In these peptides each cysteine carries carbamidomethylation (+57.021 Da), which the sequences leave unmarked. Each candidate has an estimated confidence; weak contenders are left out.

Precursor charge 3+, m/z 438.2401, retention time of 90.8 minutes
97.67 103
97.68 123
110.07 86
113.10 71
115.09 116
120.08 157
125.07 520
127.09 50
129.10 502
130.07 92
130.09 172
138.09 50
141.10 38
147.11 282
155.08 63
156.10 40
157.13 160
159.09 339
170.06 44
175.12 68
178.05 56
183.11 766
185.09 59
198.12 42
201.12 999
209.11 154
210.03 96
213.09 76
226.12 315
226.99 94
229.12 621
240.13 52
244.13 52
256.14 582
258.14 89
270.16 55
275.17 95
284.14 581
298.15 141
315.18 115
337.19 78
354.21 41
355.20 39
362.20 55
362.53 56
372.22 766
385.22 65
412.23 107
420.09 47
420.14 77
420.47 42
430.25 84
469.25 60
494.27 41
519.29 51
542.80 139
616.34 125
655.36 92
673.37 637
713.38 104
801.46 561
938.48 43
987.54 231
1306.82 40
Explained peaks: 147.11 is y1 | 275.17 is y2 | 138.09 is y2++ | 372.22 is y3 | 519.29 is y4 | 616.34 is y5 | 673.37 is y6 | 337.19 is y6++ | 801.46 is y7 | 987.54 is y8 | 494.27 is y8++ | 542.80 is y9++ | 362.20 is y9+++ | 229.12 is b2 | 129.10 is y1-H2O | 130.09 is y1-NH3 | 258.14 is y2-NH3 | 354.21 is y3-H2O | 355.20 is y3-NH3 | 201.12 is a2 | 127.09 is internal GP-CO | 155.08 is internal GP | 185.09 is internal DP-CO | 198.12 is internal PQ-CO | 213.09 is internal DP | 226.12 is internal PQ | 256.14 is internal PW-CO | 284.14 is internal PW | 315.18 is internal WK | 412.23 is internal PWK | 430.25 is internal KGPF | 469.25 is internal PWKG | 713.38 is internal PWKGPF | 120.08 is immonium F | 159.09 is immonium W | 362.53 is y9+++ isotope
Candidate sequences:
#1 LDPWKGPFPQK (prob. 99%)
PTMs: none | Formula: C64H93N15O15 | Precursor error: +0.7 ppm | Protein: Rhodanese domain-containing protein (LtaPh_3035700, A0A640KTV9) | Measured neutral mass: 1311.698 Da | Order not shown by the fragments: L1-D2

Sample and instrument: The study's record names Leishmania tarentolae and Trypanosoma cruzi cruzi. Digest: trypsin. The spectra come from Q Exactive, and fragmentation was by HCD.